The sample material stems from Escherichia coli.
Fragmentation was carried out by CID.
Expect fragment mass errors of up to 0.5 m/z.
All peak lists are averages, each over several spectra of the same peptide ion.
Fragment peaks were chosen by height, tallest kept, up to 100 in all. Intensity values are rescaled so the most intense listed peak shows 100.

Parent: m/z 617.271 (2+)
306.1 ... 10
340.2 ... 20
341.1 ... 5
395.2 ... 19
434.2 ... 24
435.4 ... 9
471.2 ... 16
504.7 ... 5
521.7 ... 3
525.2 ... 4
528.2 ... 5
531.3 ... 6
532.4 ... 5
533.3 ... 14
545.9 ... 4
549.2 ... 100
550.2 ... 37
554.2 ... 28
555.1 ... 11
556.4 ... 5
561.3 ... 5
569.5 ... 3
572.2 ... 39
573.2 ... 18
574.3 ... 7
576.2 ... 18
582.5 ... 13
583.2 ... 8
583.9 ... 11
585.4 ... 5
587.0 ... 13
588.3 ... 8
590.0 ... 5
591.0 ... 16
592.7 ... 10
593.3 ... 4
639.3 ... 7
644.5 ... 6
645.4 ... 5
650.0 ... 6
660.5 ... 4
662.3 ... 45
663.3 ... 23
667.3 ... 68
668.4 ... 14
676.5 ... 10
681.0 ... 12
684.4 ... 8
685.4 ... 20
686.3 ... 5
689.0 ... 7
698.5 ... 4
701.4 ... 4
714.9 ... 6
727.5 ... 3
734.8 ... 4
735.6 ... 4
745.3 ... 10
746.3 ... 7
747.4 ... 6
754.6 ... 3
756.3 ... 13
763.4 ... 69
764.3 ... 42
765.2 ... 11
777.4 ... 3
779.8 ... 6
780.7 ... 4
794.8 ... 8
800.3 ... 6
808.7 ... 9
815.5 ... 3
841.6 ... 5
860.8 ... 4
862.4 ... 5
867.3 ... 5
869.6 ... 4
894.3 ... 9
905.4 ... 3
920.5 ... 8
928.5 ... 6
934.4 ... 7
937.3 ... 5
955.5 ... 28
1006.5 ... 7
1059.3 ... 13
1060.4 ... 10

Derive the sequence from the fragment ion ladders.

For the precursor at m/z 617.271 in charge state 2+, the neutral mass is 1232.527 Da.

We read the y series from the C-terminus, starting from water plus a proton (19.018):
y2 306.1: +287.1 = a gap (could be M + R, or T + W, in either order)
y3 434.2: +128.1 = K/Q
y4 549.2: +115.0 = D
y5 662.3: +113.1 = L/I
y6 763.4: +101.1 = T
y7 894.3: +130.9 = M
Going from the last y ion to the whole peptide (MH+): 339.2 = an open gap

b series, N-terminal end first, starting from the mass of a proton (1.007):
b 340.2: +339.2 = an open gap
b 471.2: +131.0 = M
b 572.2: +101.0 = T
b 685.4: +113.2 = L/I
b 800.3: +114.9 = D
b 928.5: +128.2 = K/Q
b 1059.3: +130.8 = M
Delta mass, final b ion to full peptide (MH+ minus water): 156.2 = R

These steps get as far as [gap 339.2]MTLD(K/Q)MR, leaving the gaps open. L = Leu or Ile.

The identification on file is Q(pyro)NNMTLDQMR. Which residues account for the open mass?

339.2 Da is Q(pyro)NN, whose residues add up to 339.118.
Its calculated mass is 1232.528 Da, and the precursor gives 1232.527.

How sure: 99%
Identified fragments: y2 at 306.1 | b3 at 340.2 | y3 at 434.2 | y3 isotope at 435.4 | b4 at 471.2 | y4-H2O at 531.3 | y4 at 549.2 | y4 isotope at 550.2 | b5-H2O at 554.2 | b5-H2O isotope at 555.1 | b5 at 572.2 | b5 isotope at 573.2 | y5 at 662.3 | y5 isotope at 663.3 | b6-H2O at 667.3 | b6-H2O isotope at 668.4 | b6 at 685.4 | b6 isotope at 686.3 | y6 at 763.4 | y6 isotope at 764.3 | b7 at 800.3 | y7 at 894.3 | b8 at 928.5 | b9 at 1059.3 | b9 isotope at 1060.4